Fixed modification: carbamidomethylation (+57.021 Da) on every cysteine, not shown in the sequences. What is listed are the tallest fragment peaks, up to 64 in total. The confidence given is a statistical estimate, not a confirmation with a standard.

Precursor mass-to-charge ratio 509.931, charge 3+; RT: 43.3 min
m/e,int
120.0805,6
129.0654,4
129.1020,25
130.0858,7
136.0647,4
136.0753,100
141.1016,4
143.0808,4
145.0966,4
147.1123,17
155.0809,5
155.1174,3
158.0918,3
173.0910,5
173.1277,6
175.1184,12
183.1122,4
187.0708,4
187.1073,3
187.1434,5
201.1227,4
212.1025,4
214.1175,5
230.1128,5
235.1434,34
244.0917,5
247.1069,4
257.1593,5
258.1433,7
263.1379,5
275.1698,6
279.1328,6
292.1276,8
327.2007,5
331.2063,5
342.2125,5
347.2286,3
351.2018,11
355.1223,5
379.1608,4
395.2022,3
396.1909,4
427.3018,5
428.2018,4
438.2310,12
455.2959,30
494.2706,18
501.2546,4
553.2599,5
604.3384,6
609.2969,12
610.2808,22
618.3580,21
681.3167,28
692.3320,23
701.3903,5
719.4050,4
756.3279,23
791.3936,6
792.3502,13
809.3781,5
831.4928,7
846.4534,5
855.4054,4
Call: KAAALYTQAGDYQK (confident)
Formula: C68H106N18O22
Explained intensity: 60%
Bond coverage: 10 of 13
Residues whose order the peaks leave open: K1-A4
Peak assignments: 147.1123 is y1; 275.1698 is y2; 438.2310 is y3; 553.2599 is y4; 610.2808 is y5; 681.3167 is y6; 809.3781 is y7; 342.2125 is b4; 455.2959 is b5; 618.3580 is b6; 719.4050 is b7; 129.1020 is y1-H2O; 130.0858 is y1-NH3; 257.1593 is y2-H2O; 258.1433 is y2-NH3; 792.3502 is y7-NH3; 396.1909 is y7-H2O++; 183.1122 is b2-NH3; 701.3903 is b7-H2O; 351.2018 is b7-H2O++; 427.3018 is a5; 129.0654 is internal AG; 143.0808 is internal AA; 212.1025 is internal TQ-H2O; 214.1175 is internal AAA; 230.1128 is internal TQ; 244.0917 is internal AGD; 292.1276 is internal YQ; 327.2007 is internal AAAL; 136.0753 is immonium Y

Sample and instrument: Conditions of this sample: organism: bacterioplankton community (unclassified bacteria); material: seawater, 0.2-3 µm filter fraction (free-living bacteria); setting: coastal North Sea, 1 m depth, spring phytoplankton bloom; time: sampling day 7; time of day: 9 pm (late); fraction: gel slice 19. The peptides result from digestion with trypsin. MS2 spectra: HCD, acquired on Q Exactive.